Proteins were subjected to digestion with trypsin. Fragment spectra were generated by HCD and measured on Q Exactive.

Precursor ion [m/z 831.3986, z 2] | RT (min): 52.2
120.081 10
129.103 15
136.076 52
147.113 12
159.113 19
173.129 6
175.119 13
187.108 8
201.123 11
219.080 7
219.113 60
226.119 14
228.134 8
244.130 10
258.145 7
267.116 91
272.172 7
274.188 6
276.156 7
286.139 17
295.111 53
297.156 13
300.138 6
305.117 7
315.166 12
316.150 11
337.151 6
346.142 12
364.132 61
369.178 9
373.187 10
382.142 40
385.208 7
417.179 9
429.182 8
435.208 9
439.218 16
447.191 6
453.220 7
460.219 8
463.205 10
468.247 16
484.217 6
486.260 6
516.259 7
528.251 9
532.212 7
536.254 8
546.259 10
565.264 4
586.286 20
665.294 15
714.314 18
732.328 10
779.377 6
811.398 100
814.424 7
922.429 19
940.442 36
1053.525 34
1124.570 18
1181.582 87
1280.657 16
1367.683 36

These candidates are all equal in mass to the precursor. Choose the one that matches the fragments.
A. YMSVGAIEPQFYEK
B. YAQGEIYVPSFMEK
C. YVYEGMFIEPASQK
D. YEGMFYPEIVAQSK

The answer is A.

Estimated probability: 0.99
Marked peaks: 120.081 -> imm(F), 129.103 -> y1-18, 136.076 -> imm(Y), 147.113 -> y1, 159.113 -> internal SV-28, 187.108 -> internal SV, 219.080 -> internal MS, 226.119 -> internal PQ, 228.134 -> internal VGA, 244.130 -> internal SVG, 258.145 -> y2-18, 267.116 -> a2, 276.156 -> y2, 295.111 -> b2, 315.166 -> internal SVGA, 364.132 -> b3-18, 373.187 -> internal PQF, 382.142 -> b3, 439.218 -> y3, 463.205 -> b4-18, 468.247 -> internal IEPQ, 536.254 -> internal PQFY, 586.286 -> y4, 665.294 -> internal PQFYE, 811.398 -> y6, 922.429 -> y7-18, 940.442 -> y7, 1053.525 -> y8, 1124.570 -> y9, 1181.582 -> y10, 1280.657 -> y11, 1367.683 -> y12